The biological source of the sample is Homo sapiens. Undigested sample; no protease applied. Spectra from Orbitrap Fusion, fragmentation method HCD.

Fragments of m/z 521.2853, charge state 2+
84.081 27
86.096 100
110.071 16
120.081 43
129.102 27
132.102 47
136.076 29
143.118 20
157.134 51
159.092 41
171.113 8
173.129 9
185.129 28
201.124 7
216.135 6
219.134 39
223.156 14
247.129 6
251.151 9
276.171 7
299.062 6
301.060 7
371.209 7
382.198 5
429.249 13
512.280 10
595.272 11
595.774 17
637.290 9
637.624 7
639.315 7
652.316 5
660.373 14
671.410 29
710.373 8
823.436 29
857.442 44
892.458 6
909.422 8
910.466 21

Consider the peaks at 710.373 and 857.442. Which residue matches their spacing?
The spacing comes out at 147.069. That corresponds to phenylalanine (F), residue mass 147.068.

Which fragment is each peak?
132.102 y1+ +L, 219.134 y2+ +S, 382.198 y3+ +Y, 710.373 y6+ +KEA, 857.442 y7+ +F, 185.129 b2+ +AL, 660.373 b6+, 823.436 b7+ +Y, 910.466 b8+ +S, 201.124 y2-H2O+, 892.458 b8-H2O+, 157.134 a2+, 512.280 p-H2O++, 276.171 internal FK, 84.081 immonium K-NH3, 86.096 immonium L/I, 120.081 immonium F, 136.076 immonium Y

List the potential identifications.
ALFKEAYSL
Probability correct: 0.99

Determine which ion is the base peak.
m/z 86.096 represents immonium L/I, namely the immonium ion of leucine or isoleucine.

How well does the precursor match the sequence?
m/z calculated: 521.2844. Resulting error: +1.7 ppm.